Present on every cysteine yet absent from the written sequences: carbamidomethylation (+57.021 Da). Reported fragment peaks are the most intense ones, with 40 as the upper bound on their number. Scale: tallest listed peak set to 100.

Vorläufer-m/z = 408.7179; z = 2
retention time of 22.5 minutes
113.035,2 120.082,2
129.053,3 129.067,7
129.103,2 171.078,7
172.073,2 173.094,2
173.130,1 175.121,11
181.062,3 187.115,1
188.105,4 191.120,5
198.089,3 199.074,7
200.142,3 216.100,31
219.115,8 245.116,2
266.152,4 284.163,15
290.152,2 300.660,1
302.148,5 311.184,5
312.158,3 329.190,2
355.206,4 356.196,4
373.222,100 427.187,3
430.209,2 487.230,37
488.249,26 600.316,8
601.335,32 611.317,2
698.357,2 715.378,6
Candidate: TNIDPTR
Match confidence: firm
Could also be: none
Monoisotopic mass: 815.4137 Da | Error: +9.2 ppm | Share of listed intensity explained: 63% | Precursor neutral mass: 815.421 Da | Order not fixed by the main ion series: P5-T6
Identified fragments:
113.035,2 [n/a] 120.082,2 [n/a]
129.053,3 [n/a] 129.067,7 [n/a]
129.103,2 [n/a] 171.078,7 [n/a]
172.073,2 [n/a] 173.094,2 [n/a]
173.130,1 [n/a] 175.121,11 [y1]
181.062,3 [n/a] 187.115,1 [n/a]
188.105,4 [a2] 191.120,5 [n/a]
198.089,3 [b2-H2O] 199.074,7 [b2-NH3]
200.142,3 [n/a] 216.100,31 [b2]
219.115,8 [n/a] 245.116,2 [n/a]
266.152,4 [n/a] 284.163,15 [n/a]
290.152,2 [n/a] 300.660,1 [n/a]
302.148,5 [n/a] 311.184,5 [n/a]
312.158,3 [b3-NH3] 329.190,2 [n/a]
355.206,4 [n/a] 356.196,4 [y3-NH3]
373.222,100 [y3] 427.187,3 [b4-NH3]
430.209,2 [n/a] 487.230,37 [n/a]
488.249,26 [y4] 600.316,8 [n/a]
601.335,32 [y5] 611.317,2 [n/a]
698.357,2 [y6-NH3] 715.378,6 [y6]

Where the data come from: The analysed material came from Homo sapiens. Proteolysis was carried out with trypsin. Fragmentation type: HCD.